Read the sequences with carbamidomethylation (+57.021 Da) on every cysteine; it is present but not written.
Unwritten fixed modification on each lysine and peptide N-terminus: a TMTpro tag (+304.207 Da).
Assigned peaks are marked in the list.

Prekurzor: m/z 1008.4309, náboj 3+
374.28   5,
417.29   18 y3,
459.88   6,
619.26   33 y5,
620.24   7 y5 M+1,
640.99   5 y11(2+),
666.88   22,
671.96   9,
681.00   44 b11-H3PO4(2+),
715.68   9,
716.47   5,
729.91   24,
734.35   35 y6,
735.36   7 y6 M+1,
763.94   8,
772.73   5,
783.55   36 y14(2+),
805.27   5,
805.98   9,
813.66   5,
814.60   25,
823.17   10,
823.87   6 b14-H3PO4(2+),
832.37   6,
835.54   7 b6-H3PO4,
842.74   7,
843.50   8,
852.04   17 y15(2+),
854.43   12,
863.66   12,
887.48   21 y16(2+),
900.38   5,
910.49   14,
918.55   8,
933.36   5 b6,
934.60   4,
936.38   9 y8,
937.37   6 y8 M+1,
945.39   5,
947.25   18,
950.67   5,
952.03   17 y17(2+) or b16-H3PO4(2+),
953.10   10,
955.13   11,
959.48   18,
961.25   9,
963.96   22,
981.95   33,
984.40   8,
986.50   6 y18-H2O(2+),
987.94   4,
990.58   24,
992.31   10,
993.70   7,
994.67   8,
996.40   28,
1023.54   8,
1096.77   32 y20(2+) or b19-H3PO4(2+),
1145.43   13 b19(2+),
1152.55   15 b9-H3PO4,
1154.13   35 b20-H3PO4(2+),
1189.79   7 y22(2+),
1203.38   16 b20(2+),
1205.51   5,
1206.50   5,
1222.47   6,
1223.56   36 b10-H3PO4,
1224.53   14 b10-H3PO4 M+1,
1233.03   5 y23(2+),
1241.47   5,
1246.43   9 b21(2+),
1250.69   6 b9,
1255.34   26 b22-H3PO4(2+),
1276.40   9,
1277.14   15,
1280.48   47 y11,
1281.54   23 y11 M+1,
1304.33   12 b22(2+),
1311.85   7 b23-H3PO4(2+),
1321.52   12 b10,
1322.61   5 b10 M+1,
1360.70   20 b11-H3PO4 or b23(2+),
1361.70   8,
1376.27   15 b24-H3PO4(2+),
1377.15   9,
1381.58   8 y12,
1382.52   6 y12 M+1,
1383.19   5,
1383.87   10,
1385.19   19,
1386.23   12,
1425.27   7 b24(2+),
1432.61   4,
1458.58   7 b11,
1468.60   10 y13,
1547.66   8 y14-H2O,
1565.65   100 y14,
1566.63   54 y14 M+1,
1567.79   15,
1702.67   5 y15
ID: SS[Phospho]SSVTTSEAHPSTPCSSDDSDLER - less likely; alternatively S[Phospho]SSSVTTSEAHPSTPCSSDDSDLER - less likely; alternatively SSS[Phospho]SVTTSEAHPSTPCSSDDSDLER - less likely; alternatively SSSS[Phospho]VTTSEAHPSTPCSSDDSDLER - less likely
Protein match: Vasodilator-stimulated phosphoprotein (Vasp, P70460)
Residues: 317-341
Precursor neutral mass: 3022.271 Da

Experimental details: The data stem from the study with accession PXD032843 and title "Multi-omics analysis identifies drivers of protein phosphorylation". The material is from Mus musculus. Sample conditions: strain: Collaborative Cross strains (mixed in multiplex); material: kidney; treatment: fasted 6 hours; extract: Fe-NTA phosphopeptide enrichment; multiplexed samples: male and female mice of 58 Collaborative Cross strains plus pooled reference. Digestion protease: trypsin. MS2 fragmentation method: CID. Fragments were measured at unit resolution, so match them within 0.5 m/z.